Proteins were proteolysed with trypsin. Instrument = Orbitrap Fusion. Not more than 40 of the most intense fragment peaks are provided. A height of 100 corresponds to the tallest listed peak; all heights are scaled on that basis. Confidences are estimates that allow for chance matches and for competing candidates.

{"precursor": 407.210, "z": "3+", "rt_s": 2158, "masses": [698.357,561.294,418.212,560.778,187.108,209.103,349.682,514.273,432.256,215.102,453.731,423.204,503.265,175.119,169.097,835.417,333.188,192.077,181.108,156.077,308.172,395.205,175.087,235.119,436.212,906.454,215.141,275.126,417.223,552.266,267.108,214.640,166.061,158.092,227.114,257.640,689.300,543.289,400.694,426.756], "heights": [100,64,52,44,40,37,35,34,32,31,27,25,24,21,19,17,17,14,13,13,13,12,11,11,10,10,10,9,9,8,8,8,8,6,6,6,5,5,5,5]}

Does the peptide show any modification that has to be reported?
No modification to report.

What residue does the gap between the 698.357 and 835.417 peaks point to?
gap=137.060; residue=histidine (H); residue mass=137.059

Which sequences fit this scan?
VDVAHHEVGTR (0.99)

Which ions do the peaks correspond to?
y(1)-NH3: 158.09
y(1): 175.12
int AH-CO: 181.11
a(2): 187.11
int AH: 209.10
b(2): 215.10
int HE: 267.11
int HH: 275.13
int VAH: 308.17
y(3): 333.19
y(6)^2+: 349.68
y(7)^2+: 418.21
y(4): 432.26
y(8)^2+: 453.73
y(9)^2+: 503.27
y(5)-H2O: 543.29
y(10)-NH3^2+: 552.27
y(10)^2+: 560.78
y(5): 561.29
y(6): 698.36
y(7): 835.42
y(8): 906.45

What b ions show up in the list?
b2.

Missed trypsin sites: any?
Missed sites: 0.

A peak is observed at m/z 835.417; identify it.
m/z 835.417 is identified as y(7), representing the last 7 residues (HHEVGTR), charge 1+.